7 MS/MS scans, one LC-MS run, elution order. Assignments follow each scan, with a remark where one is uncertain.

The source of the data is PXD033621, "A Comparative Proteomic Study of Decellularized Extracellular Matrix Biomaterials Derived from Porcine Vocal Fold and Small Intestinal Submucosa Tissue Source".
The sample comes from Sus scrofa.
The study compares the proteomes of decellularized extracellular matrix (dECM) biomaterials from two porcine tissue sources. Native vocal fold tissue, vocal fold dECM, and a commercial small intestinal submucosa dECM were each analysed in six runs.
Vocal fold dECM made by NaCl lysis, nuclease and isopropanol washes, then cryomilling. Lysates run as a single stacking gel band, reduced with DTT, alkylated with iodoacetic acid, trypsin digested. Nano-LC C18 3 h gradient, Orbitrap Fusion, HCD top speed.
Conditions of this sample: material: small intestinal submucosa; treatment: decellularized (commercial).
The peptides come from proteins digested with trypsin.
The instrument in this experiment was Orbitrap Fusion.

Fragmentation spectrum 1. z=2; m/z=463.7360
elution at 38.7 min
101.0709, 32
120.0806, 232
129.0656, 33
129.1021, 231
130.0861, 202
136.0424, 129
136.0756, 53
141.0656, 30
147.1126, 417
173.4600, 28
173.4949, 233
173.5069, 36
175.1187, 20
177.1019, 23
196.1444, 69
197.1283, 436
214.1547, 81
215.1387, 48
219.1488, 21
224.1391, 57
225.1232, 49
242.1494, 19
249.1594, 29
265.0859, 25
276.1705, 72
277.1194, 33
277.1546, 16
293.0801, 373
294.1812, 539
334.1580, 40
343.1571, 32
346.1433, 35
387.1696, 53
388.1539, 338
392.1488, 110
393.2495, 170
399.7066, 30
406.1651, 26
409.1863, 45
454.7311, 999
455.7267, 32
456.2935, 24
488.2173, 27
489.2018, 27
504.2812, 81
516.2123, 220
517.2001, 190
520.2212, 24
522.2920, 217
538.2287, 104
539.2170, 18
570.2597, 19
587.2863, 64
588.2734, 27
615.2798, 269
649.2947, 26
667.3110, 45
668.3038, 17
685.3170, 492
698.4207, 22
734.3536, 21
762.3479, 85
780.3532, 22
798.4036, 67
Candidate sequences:
  QLM(diox)EVFK (prob. 90%)
Chemical formula: C41H67N9O13S; Order taken from the database: none
Interpreted peaks:
| m/z | ion |
|---|---|
| 101.0709 | a1 |
| 120.0806 | imm(F) |
| 129.1021 | y1-H2O |
| 130.0861 | y1-NH3 |
| 147.1126 | y1 |
| 214.1547 | a2 |
| 224.1391 | b2-H2O |
| 225.1232 | b2-NH3 |
| 242.1494 | b2 |
| 265.0859 | internal M(diox)E-CO |
| 276.1705 | y2-H2O |
| 277.1194 | internal LM(diox) |
| 277.1546 | y2-NH3 |
| 293.0801 | internal M(diox)E |
| 294.1812 | y2 |
| 334.1580 | y5-H2O++ |
| 387.1696 | b3-H2O |
| 388.1539 | b3-NH3 |
| 392.1488 | internal M(diox)EV |
| 393.2495 | y3 |
| 399.7066 | y6++ |
| 406.1651 | internal LM(diox)E |
| 454.7311 | prec-H2O++ |
| 504.2812 | y4-H2O |
| 516.2123 | b4-H2O |
| 517.2001 | b4-NH3 |
| 522.2920 | y4 |
| 539.2170 | internal M(diox)EVF |
| 615.2798 | b5-H2O |
| 667.3110 | y5-H2O |
| 685.3170 | y5 |
| 762.3479 | b6-H2O |
| 780.3532 | b6 |
| 798.4036 | y6 |

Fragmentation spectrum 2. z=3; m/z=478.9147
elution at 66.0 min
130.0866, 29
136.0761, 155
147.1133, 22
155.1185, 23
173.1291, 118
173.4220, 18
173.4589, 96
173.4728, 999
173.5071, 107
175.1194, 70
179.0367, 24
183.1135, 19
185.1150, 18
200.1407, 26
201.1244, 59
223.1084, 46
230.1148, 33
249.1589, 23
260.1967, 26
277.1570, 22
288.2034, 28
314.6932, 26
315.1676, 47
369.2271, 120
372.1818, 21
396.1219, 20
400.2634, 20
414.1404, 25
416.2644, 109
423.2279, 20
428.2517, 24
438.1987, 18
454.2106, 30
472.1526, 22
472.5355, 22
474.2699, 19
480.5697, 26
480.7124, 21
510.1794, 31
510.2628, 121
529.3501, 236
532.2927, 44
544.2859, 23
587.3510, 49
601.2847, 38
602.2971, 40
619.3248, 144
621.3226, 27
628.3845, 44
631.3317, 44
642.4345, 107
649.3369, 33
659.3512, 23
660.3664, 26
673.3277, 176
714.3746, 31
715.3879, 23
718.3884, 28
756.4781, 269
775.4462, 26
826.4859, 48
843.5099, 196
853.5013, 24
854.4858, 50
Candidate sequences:
  KNFATSLYSM(diox)IK (prob. 40%)
Interpreted peaks:
| m/z | ion |
|---|---|
| 130.0866 | y1-NH3 |
| 136.0761 | imm(Y) |
| 147.1133 | y1 |
| 260.1967 | y2 |
| 423.2279 | y3 |
| 510.2628 | y4 |
| 544.2859 | b5-H2O |
| 631.3317 | b6-H2O |
| 649.3369 | b6 |
| 673.3277 | y5 |

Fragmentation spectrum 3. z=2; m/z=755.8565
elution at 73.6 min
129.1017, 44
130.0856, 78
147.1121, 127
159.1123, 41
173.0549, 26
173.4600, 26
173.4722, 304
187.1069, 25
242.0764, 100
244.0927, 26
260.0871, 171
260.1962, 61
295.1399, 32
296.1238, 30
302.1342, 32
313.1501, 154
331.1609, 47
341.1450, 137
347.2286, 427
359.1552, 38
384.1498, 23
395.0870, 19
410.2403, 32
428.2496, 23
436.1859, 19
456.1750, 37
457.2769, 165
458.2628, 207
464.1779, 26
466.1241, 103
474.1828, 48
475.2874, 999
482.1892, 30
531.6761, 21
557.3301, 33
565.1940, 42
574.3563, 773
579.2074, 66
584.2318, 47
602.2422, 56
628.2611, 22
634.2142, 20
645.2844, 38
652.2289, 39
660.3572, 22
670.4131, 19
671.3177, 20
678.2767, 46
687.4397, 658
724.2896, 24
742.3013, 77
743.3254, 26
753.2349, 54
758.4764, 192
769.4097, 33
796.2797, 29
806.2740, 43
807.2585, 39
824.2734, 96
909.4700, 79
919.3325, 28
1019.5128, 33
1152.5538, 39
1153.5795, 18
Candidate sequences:
  GDSVDQC(triox)ALVQSIK (prob. 90%)
Chemical formula: C60H103N17O26S; Order taken from the database: G1-D2
Interpreted peaks:
| m/z | ion |
|---|---|
| 129.1017 | y1-H2O |
| 130.0856 | y1-NH3 |
| 147.1121 | y1 |
| 159.1123 | internal SV-CO |
| 173.0549 | b2 |
| 187.1069 | internal SV |
| 242.0764 | b3-H2O |
| 244.0927 | internal DQ |
| 260.0871 | b3 |
| 260.1962 | y2 |
| 302.1342 | internal DSV |
| 331.1609 | a4 |
| 341.1450 | b4-H2O |
| 347.2286 | y3 |
| 359.1552 | b4 |
| 395.0870 | internal DQC(triox) |
| 428.2496 | internal LVQS |
| 456.1750 | b5-H2O |
| 457.2769 | y4-H2O |
| 458.2628 | y4-NH3 |
| 464.1779 | internal QC(triox)AL |
| 466.1241 | internal DQC(triox)A |
| 474.1828 | b5 |
| 475.2874 | y4 |
| 557.3301 | y5-NH3 |
| 574.3563 | y5 |
| 584.2318 | b6-H2O |
| 602.2422 | b6 |
| 670.4131 | y6-NH3 |
| 687.4397 | y6 |
| 753.2349 | b7 |
| 758.4764 | y7 |
| 796.2797 | a8 |
| 824.2734 | b8 |
| 909.4700 | y8 |
| 1019.5128 | y9-H2O |
| 1152.5538 | y10 |

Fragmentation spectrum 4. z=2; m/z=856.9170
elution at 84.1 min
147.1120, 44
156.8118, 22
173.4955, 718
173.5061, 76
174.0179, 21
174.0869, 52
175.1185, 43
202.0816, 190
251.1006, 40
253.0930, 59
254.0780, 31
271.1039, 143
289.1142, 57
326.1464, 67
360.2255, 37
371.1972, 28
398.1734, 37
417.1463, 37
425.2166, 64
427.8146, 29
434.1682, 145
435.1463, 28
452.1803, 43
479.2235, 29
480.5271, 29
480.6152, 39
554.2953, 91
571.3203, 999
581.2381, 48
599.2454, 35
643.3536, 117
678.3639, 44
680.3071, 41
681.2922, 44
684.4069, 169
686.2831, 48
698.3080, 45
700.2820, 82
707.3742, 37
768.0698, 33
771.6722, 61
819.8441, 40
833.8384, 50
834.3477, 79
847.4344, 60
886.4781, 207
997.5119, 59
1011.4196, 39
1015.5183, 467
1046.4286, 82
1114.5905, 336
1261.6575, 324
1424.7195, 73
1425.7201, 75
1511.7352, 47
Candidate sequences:
  NSSYFVEW(ox)IPNNVK (prob. 90%)
Chemical formula: C79H113N19O24; Order taken from the database: N1-S2, P10-N11, N12-V13
Interpreted peaks:
| m/z | ion |
|---|---|
| 147.1120 | y1 |
| 174.0869 | a2 |
| 202.0816 | b2 |
| 251.1006 | internal SY |
| 271.1039 | b3-H2O |
| 289.1142 | b3 |
| 326.1464 | internal PNN |
| 360.2255 | y3 |
| 398.1734 | internal SYF |
| 425.2166 | internal PNNV |
| 434.1682 | b4-H2O |
| 435.1463 | b4-NH3 |
| 452.1803 | b4 |
| 554.2953 | y5-NH3 |
| 571.3203 | y5 |
| 581.2381 | b5-H2O |
| 599.2454 | b5 |
| 680.3071 | b6-H2O |
| 681.2922 | b6-NH3 |
| 684.4069 | y6 |
| 698.3080 | b6 |
| 886.4781 | y7 |
| 997.5119 | y8-H2O |
| 1011.4196 | b8-H2O |
| 1015.5183 | y8 |
| 1114.5905 | y9 |
| 1261.6575 | y10 |
| 1424.7195 | y11 |
| 1425.7201 | y11 13C |
| 1511.7352 | y12 |

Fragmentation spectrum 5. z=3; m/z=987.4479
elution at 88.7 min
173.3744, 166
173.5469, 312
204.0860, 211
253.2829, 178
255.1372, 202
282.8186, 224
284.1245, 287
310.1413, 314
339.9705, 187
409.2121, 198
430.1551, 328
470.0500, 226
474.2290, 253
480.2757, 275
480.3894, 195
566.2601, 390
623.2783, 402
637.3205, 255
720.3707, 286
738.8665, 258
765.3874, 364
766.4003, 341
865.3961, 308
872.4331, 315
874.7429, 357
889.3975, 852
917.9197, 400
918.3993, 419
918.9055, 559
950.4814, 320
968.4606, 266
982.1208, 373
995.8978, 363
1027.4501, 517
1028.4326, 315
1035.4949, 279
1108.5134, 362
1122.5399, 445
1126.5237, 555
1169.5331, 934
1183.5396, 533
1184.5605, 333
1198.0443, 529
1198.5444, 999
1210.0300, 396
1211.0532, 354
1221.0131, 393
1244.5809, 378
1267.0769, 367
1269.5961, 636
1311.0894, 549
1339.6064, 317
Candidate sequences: no confident match

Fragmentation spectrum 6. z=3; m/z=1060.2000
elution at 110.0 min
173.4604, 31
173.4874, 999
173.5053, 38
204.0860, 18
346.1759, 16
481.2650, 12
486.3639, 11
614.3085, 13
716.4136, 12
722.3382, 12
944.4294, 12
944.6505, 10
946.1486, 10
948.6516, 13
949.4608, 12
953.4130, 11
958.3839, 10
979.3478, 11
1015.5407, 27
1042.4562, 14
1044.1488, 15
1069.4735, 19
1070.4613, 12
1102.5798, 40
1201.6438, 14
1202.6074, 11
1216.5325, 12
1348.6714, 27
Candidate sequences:
  VTYLTAQGDPAEEVVGTVM(ox)VSGNQN(deam)DLLLK (prob. 50%)
Interpreted peaks:
| m/z | ion |
|---|---|
| 346.1759 | b3-H2O |
| 486.3639 | y4 |
| 716.4136 | y6 |
| 949.4608 | b9 |
| 1015.5407 | y9 |
| 1102.5798 | y10 |
| 1201.6438 | y11 |
| 1348.6714 | y12 |

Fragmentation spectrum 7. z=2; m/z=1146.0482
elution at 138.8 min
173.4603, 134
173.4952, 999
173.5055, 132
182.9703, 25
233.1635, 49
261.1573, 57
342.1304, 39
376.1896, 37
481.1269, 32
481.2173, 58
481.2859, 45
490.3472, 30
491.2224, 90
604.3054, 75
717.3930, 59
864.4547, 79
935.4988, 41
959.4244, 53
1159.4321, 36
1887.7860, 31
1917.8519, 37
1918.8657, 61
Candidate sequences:
  IFLP(ox)EDTYM(ox)DVAFLLDNSR (prob. 35%)
Interpreted peaks:
| m/z | ion |
|---|---|
| 233.1635 | a2 |
| 261.1573 | b2 |
| 376.1896 | y3 |
| 491.2224 | y4 |
| 604.3054 | y5 |
| 717.3930 | y6 |
| 864.4547 | y7 |
| 935.4988 | y8 |
| 959.4244 | y16++ |
| 1917.8519 | y16 |
| 1918.8657 | y16 13C |